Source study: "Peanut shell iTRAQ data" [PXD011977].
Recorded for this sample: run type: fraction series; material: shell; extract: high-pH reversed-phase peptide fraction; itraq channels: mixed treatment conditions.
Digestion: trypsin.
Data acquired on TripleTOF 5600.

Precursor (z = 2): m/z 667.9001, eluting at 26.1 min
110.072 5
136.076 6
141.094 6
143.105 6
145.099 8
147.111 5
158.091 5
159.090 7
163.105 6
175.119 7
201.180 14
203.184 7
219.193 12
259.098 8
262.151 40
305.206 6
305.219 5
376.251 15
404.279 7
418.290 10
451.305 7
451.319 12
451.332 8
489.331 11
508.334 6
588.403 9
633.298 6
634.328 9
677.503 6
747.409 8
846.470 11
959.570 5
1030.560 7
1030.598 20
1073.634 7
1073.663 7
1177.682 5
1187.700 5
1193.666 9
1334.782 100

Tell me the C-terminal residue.
Residue: arginine (R).

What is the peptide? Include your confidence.
[+304.2054]-ALVLSLGDSR (confidence 0.99)

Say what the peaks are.
y1-NH3+ 158.091, y1+ 175.119, y2+ 262.151, b1+ 376.251, b2+ 489.331, b3+ 588.403, y6+ 634.328, y7+ 747.409, y8+ 846.470, y9+ 959.570, b8+ 1073.663

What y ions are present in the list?
y1, y2, y6, y7, y8 and y9.

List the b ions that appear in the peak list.
b1, b2, b3 and b8.

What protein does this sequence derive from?
Exosome complex component CSL4 C-terminal domain-containing protein (Ahy_A09g043936, A0A445BJA9), residues 199 to 208; number of other genes with the same peptide: 1.

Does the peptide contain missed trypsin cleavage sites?
No missed sites.